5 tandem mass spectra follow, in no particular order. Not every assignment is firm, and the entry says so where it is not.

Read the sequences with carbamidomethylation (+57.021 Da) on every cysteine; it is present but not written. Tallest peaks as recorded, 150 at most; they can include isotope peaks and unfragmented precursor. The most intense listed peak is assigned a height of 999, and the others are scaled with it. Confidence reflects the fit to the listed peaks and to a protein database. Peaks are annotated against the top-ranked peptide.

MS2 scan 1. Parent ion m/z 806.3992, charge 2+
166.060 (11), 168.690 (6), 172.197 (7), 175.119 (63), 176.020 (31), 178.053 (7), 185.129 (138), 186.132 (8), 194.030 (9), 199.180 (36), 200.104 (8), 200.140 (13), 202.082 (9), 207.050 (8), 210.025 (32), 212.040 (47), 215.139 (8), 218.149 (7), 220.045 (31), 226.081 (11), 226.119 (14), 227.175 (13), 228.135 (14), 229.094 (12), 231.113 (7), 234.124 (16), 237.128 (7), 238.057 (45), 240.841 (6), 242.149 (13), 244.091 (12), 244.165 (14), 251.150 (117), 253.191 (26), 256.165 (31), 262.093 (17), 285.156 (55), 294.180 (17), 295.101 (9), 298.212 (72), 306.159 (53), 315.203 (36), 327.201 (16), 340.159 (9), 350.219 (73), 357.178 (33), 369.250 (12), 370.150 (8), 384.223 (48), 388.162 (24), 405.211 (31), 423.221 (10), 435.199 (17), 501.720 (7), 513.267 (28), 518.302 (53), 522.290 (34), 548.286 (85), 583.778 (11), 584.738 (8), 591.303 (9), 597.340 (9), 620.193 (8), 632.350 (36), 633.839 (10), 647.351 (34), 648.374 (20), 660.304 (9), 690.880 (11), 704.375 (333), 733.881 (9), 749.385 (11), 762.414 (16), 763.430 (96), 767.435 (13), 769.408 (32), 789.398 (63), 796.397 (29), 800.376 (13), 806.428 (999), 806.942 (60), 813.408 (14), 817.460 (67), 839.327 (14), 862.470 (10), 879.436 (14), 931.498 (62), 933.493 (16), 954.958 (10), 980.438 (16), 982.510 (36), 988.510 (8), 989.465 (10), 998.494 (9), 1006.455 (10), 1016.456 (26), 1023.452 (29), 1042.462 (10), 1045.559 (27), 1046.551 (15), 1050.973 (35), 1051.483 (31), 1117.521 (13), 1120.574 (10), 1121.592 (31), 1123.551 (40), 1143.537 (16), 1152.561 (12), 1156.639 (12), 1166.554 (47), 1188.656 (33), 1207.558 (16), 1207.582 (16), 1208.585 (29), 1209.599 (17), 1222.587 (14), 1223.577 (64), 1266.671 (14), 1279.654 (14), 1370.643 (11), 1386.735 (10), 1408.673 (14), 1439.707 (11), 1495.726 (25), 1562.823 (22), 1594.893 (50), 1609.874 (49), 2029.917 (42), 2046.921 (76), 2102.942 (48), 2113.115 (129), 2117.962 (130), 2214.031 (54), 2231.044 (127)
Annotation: -
Suggested sequence: no confident match

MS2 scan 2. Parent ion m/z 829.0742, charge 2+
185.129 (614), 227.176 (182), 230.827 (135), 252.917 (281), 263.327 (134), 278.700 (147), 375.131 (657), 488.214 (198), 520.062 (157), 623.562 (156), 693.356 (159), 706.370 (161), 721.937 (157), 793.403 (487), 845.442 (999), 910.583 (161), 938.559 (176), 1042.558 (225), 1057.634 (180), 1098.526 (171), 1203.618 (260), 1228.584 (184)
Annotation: -
Suggested sequence: none found

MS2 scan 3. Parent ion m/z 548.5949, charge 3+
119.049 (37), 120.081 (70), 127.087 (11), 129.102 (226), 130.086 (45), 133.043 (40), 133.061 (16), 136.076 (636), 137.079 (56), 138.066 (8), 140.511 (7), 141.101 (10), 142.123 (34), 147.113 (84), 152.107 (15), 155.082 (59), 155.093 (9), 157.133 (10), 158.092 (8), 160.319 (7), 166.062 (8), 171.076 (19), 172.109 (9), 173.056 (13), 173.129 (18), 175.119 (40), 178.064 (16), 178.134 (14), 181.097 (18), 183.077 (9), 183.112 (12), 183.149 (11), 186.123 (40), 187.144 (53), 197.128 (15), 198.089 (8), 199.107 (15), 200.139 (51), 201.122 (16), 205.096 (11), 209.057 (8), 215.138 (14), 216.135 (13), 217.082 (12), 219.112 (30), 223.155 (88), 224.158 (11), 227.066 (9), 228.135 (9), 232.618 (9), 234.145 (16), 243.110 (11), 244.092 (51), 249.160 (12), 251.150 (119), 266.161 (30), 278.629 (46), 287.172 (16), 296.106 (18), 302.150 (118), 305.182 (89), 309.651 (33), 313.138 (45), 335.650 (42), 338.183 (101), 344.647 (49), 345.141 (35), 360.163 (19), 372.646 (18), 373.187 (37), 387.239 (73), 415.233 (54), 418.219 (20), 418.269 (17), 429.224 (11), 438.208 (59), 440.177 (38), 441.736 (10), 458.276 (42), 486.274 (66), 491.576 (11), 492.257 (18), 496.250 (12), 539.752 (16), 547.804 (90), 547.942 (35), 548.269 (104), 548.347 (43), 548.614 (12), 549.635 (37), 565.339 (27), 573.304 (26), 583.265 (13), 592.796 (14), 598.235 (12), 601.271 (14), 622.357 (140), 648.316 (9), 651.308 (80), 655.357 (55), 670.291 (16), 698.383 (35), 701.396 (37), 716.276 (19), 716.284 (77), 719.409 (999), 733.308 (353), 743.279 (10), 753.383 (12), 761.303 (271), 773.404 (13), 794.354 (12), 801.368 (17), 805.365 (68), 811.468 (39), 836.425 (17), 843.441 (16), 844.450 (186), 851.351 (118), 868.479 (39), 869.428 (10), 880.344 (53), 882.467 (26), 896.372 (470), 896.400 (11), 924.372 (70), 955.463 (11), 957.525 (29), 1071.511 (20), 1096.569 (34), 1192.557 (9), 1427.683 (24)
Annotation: -
Suggested sequence: unidentified

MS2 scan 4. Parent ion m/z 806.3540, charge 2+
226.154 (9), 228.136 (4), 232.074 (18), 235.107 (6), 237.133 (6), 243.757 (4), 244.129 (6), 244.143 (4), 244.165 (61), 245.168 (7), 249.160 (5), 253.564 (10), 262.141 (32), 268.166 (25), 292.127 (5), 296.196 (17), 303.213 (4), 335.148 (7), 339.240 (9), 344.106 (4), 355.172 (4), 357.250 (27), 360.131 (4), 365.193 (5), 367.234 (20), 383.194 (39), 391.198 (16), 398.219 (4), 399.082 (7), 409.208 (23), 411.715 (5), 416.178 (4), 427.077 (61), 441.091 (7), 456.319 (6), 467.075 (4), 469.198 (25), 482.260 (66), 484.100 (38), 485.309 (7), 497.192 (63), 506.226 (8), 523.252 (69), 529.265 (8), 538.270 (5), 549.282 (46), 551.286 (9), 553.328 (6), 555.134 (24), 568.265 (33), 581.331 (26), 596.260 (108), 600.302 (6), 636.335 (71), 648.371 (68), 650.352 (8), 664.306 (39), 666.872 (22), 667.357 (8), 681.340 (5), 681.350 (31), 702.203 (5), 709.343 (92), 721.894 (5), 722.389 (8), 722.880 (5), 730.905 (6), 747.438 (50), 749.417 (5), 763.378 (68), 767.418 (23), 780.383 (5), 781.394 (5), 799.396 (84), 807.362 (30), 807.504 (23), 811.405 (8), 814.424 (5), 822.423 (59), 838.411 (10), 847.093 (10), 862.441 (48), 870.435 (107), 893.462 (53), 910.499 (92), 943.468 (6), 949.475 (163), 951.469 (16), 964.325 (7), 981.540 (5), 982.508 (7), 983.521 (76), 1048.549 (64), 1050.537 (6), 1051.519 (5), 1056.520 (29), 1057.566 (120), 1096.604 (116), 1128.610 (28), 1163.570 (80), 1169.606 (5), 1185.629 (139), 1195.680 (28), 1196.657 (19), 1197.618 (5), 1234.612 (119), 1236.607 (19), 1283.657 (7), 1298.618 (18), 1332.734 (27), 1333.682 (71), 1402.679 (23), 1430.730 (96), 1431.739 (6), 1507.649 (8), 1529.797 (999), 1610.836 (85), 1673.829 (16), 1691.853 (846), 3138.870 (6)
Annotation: -
Suggested sequence: unidentified

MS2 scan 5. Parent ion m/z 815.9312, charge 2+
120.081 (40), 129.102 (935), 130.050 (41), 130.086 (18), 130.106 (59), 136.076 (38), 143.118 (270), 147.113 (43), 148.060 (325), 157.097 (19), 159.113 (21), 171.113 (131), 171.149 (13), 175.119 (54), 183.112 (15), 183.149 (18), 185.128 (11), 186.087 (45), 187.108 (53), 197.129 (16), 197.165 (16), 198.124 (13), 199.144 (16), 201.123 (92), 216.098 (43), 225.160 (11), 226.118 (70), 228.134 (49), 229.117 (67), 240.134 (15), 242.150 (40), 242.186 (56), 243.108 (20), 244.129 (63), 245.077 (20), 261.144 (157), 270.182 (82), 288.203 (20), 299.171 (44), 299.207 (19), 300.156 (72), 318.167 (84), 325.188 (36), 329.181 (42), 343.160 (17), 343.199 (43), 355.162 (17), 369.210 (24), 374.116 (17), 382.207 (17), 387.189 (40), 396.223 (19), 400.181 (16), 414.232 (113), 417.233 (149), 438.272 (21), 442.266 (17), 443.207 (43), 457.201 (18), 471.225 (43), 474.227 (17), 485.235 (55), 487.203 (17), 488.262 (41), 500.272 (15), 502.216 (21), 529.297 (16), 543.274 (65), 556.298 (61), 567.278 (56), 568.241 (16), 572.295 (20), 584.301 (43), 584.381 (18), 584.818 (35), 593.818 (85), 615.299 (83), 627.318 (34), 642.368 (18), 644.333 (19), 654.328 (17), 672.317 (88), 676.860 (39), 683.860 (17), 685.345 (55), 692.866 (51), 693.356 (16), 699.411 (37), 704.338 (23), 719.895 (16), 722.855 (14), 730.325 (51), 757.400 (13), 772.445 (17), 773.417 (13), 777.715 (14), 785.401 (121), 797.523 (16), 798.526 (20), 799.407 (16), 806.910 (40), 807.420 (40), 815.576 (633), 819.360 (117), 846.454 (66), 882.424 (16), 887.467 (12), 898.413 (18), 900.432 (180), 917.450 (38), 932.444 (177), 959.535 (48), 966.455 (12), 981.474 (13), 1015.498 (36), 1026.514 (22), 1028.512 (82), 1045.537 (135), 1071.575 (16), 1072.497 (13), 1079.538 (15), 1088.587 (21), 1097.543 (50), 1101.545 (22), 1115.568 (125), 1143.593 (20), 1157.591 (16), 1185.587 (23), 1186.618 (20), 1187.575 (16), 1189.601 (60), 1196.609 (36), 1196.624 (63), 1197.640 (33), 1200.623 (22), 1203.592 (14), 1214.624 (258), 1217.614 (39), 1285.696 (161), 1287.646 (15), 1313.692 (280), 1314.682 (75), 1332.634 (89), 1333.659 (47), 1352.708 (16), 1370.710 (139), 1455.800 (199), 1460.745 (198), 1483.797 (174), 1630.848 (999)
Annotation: -
Suggested sequence: none found

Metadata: The material is from Nematostella vectensis. The proteins underwent trypsin digestion. MS/MS acquired on Q Exactive. Peaks come from MaxQuant's processed lists, in which most multiply charged fragments are given as 1+.